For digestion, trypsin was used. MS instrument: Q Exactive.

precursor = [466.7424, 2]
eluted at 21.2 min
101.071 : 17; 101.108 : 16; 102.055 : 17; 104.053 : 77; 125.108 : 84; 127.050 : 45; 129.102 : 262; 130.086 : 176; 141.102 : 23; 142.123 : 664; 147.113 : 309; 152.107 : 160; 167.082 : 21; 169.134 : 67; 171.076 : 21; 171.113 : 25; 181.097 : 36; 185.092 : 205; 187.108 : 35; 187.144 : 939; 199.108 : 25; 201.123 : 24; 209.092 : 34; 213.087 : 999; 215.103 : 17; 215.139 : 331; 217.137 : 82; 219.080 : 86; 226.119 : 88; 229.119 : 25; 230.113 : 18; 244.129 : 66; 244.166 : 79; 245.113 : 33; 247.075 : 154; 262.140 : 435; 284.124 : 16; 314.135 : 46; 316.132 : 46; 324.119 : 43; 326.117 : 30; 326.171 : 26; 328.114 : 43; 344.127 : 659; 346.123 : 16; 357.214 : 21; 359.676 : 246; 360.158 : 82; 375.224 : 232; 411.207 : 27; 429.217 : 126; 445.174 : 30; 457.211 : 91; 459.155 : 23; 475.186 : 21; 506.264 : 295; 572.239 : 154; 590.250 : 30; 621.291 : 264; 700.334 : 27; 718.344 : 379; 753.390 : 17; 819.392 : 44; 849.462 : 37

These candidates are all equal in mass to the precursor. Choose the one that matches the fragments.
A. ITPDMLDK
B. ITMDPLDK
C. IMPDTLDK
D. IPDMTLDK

A (ITPDMLDK).

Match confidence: 0.99
Assignments:
101.108 → imm K
104.053 → imm M
129.102 → y1-H2O
130.086 → y1-NH3
147.113 → y1
171.113 → internal-TP-CO
181.097 → internal-TP-H2O
185.092 → internal-PD-CO
187.144 → a2
199.108 → internal-TP
201.123 → internal-LD-CO
213.087 → internal-PD
215.139 → b2
219.080 → internal-DM-CO
229.119 → internal-LD
244.129 → y2-H2O
245.113 → y2-NH3
247.075 → internal-DM
262.140 → y2
314.135 → internal-TPD
344.127 → internal-PDM
357.214 → y3-H2O
359.676 → y6++
360.158 → internal-DML
375.224 → y3
445.174 → internal-TPDM
457.211 → internal-PDML
475.186 → internal-DMLD
506.264 → y4
572.239 → internal-PDMLD
621.291 → y5
700.334 → y6-H2O
718.344 → y6
819.392 → y7